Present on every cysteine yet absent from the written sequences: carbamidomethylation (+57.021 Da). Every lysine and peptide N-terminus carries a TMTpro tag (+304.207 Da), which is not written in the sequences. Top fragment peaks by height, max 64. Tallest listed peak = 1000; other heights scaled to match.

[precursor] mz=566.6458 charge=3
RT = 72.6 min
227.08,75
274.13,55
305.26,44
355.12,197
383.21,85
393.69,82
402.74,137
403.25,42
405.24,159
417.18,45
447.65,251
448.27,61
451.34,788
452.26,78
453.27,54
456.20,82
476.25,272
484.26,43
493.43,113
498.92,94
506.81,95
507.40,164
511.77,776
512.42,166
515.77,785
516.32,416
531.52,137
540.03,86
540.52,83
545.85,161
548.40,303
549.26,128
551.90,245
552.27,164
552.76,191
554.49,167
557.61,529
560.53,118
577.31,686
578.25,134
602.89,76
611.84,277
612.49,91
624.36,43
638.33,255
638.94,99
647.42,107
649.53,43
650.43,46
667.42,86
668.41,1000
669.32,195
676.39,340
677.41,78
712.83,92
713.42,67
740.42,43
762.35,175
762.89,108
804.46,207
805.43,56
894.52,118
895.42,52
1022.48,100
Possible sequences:
* VTYPEQVTAMVR	99%
PTMs: only the fixed ones; Molecular formula: C69[13C]7H125N17[15N]2O22S; Calculated monoisotopic mass: 1696.9143 Da; Intensity explained: 53%; Cleavages seen: 8 of 11; From protein: Uncharacterized protein (KY5_0894c, A0A291Q2S6); Residues the ladder does not order: V1-Y3, P4-E5
Peaks accounted for: 274.13 y2+ | 402.74 y7++ | 405.24 y3+ | 476.25 y4+ | 506.81 y9-H2O++ | 511.77 b6++ | 515.77 y9++ | 552.27 b7-H2O++ | 577.31 y5+ | 578.25 y5+ M+1 | 602.89 b8-H2O++ | 611.84 b8++ | 638.33 b9-H2O++ | 647.42 b9++ | 650.43 b3-H2O+ | 668.41 b3+ | 669.32 b3+ M+1 | 676.39 y6+ | 677.41 y6+ M+1 | 712.83 b10++ | 762.35 b11++ | 804.46 y7+ | 805.43 y7+ M+1 | 894.52 b5+ | 895.42 b5+ M+1 | 1022.48 b6+

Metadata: Sample origin: Streptomyces formicae. The digest was prepared with trypsin. Instrument = Orbitrap Eclipse; fragmentation = CID. Fragments were measured at unit resolution, so match them within 0.5 m/z.